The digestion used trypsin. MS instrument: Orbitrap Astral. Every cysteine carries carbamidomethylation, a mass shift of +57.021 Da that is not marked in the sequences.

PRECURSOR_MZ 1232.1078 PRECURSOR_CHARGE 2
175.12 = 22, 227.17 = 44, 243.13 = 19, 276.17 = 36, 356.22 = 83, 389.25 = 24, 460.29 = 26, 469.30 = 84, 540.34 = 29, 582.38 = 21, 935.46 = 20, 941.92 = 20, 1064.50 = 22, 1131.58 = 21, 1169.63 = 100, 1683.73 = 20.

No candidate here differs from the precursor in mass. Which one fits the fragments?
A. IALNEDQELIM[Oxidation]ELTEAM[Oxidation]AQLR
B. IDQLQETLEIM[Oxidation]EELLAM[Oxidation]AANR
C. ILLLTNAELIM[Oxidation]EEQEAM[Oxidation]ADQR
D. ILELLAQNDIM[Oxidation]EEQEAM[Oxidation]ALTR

Chosen: D (ILELLAQNDIM[Oxidation]EEQEAM[Oxidation]ALTR).

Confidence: very strong
Ion assignments: 175.12 = y1; 227.17 = b2; 243.13 = internal LE; 276.17 = y2; 356.22 = b3; 389.25 = y3; 460.29 = y4; 469.30 = b4; 582.38 = b5; 935.46 = y8; 1064.50 = y9